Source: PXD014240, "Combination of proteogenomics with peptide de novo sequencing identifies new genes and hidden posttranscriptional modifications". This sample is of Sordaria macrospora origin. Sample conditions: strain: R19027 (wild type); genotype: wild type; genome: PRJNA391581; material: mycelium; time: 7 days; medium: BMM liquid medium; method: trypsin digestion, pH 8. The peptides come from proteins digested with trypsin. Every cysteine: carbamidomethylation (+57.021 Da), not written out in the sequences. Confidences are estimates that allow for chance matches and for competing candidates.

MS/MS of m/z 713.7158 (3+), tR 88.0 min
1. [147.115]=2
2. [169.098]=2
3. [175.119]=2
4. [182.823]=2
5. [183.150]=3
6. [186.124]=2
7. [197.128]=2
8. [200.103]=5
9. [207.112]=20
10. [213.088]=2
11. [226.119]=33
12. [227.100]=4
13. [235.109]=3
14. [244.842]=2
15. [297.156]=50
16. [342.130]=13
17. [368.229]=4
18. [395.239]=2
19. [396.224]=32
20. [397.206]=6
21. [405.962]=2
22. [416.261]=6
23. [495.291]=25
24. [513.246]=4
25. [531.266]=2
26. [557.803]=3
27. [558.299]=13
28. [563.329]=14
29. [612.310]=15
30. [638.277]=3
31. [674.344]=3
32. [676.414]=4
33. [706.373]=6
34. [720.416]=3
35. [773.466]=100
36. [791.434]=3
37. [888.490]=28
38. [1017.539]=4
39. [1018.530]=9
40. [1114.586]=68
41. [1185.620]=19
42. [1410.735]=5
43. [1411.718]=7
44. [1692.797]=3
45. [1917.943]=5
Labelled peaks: {"169.098": "internal PA", "175.119": "y1", "197.128": "internal VP", "200.103": "internal AQ", "207.112": "a2", "213.088": "internal DP", "226.119": "internal PQ", "235.109": "b2", "297.156": "internal PAQ", "342.130": "internal PED", "396.224": "internal PAQV", "416.261": "y4", "495.291": "internal PAQVV", "513.246": "b5-H2O", "557.803": "y10++", "563.329": "y5", "612.310": "b6-H2O", "638.277": "internal PQAPED", "676.414": "y6", "773.466": "y7", "888.490": "y8", "1017.539": "y9", "1114.586": "y10", "1185.620": "y11", "1410.735": "y13"}
Assignment: SFPAQVVPQAPEDPLFGLAR (very high, 99%)
PTMs: none
Chemical formula: C99H151N25O28
Explained intensity: 85%
Cleavages seen: 11 of 19
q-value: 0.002
Protein match: Aspartate aminotransferase (SMACR_01203, A0A8S8ZXZ0)
Position in protein: 67-86